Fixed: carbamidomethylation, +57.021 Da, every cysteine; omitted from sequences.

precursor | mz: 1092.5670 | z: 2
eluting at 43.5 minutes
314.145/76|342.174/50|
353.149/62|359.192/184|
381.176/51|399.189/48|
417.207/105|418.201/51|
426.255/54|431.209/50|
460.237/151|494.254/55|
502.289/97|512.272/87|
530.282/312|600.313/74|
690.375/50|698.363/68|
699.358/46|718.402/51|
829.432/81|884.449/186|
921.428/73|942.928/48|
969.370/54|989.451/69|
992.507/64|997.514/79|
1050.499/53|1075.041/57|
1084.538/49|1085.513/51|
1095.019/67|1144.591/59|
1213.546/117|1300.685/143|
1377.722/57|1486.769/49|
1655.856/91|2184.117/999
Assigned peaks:
* 359.192 = y3 +PDK
* 460.237 = y4 +T
* 1300.685 = y12
* 1486.769 = y13 +W
* 992.507 = y18 2+
* 530.282 = b5
* 698.363 = b7 +PA
* 884.449 = b8 +W
* 399.189 = b4-H2O
* 512.272 = b5-H2O
* 1377.722 = b13-H2O
* 502.289 = a5
* 2184.117 = precursor
* 342.174 = int NQV
Rank 1: VTTDLPAWLGNQVSLETPDK, 0.90
Mods: none | Molecular formula: C97H154N24O33 | Theoretical neutral mass: 2183.1110 Da | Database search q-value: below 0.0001 | Protein match: Xaa-pro aminopeptidase (CCNA_01593, A0A0H3C8H0) | Location: 244-263 | Taxon: Caulobacter vibrioides | Observed mass: 2183.119 Da

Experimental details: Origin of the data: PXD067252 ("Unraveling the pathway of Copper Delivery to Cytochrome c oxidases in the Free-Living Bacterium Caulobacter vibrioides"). The sample was obtained from Caulobacter vibrioides NA1000. Experimental condition: strain: NA1000; material: whole cells. The digesting enzyme was trypsin. The instrument in this experiment was timsTOF Pro.